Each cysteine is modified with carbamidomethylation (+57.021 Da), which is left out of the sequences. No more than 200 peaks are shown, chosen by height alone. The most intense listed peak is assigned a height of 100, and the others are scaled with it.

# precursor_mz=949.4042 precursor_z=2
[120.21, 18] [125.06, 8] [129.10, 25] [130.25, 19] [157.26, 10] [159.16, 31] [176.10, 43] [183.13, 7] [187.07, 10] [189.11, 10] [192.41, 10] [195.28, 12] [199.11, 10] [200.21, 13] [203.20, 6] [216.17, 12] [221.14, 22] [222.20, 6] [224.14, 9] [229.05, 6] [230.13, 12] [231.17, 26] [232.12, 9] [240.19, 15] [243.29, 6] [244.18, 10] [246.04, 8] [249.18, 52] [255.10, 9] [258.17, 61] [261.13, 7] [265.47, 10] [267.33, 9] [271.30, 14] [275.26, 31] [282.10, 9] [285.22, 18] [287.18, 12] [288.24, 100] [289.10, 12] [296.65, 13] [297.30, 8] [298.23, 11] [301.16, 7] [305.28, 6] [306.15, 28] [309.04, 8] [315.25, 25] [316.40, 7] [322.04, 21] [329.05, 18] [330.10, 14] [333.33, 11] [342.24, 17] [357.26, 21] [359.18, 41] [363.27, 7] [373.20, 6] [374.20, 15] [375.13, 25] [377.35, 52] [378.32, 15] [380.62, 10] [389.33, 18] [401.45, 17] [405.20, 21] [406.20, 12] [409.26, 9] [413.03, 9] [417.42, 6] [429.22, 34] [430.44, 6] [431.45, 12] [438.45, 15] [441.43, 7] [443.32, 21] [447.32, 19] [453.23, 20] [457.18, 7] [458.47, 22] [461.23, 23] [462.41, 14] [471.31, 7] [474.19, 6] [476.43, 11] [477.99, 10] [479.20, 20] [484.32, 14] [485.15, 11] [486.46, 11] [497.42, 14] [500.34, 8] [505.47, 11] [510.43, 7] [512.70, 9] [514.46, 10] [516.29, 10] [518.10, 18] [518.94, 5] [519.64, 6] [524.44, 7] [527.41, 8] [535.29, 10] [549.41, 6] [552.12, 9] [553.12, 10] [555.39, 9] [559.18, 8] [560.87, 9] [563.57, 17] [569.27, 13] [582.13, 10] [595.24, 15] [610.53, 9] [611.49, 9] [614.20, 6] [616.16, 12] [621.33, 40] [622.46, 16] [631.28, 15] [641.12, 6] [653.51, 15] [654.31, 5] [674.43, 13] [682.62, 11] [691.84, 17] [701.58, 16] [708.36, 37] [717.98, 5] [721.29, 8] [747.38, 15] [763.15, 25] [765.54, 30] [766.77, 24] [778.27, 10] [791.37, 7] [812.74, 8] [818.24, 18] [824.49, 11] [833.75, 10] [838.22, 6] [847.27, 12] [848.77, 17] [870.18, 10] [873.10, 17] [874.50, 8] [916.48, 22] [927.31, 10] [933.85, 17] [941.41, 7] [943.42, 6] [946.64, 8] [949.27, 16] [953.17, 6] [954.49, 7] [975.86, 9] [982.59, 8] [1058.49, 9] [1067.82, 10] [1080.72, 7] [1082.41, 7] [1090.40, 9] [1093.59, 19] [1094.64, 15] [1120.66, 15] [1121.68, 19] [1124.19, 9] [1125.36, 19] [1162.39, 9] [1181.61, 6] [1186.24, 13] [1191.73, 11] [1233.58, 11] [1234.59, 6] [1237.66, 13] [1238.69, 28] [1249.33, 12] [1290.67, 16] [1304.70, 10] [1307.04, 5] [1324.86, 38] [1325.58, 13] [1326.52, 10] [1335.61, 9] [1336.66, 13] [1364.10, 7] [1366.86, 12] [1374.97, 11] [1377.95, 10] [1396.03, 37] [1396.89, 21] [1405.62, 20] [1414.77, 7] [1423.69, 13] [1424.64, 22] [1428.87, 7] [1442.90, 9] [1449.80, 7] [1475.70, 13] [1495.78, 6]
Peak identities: {"275.26": "y3", "374.20": "y4", "461.23": "y5", "621.33": "y6", "708.36": "y7", "765.54": "y8", "1090.40": "y11", "1335.61": "y14", "249.18": "b2", "306.15": "b3", "405.20": "b4", "129.10": "y1-H2O", "200.21": "y2-H2O", "258.17": "y3-NH3", "357.26": "y4-NH3", "443.32": "y5-H2O", "1093.59": "y12-H3PO4", "1237.66": "y14-H3PO4", "231.17": "b2-H2O", "288.24": "b3-H2O", "791.37": "b9-NH3", "221.14": "a2", "535.29": "a6", "747.38": "y8-H2O or y16^2", "622.46": "y6+i", "1094.64": "y12-H3PO4+i"}
Best match: FTGVASGSTGS[+79.9663]TGSCSVGAK
Match confidence: 0.35
Runners-up: FTGVASGSTGST[+79.9663]GSCSVGAK (confidence 0.30); FTGVASGST[+79.9663]GSTGSCSVGAK (confidence 0.25)
Positional isomers that this scan does not fully resolve.
Protein's organism: Homo sapiens

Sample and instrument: Species sampled: Homo sapiens. The study asks how Tousled-like kinases TLK1 and TLK2 are recruited to damaged chromatin. This dataset holds tandem affinity purification mass spectrometry of tagged wild-type TLK1 and TLK2 expressed in HEK293T cells to identify their interaction partners. Experimental condition: strain: HEK293T; material: cell lysate, soluble fraction; genotype: overexpression of SFB-tagged TLK1 wild type; treatment: bait SFB-TLK1; time: 24 hours after transfection; medium: DMEM with 10% fetal bovine serum; extract: tandem affinity purification (streptavidin, S-protein). The mass spectrometer used for acquisition was Orbitrap Fusion. Expect fragment mass errors of up to 0.5 m/z.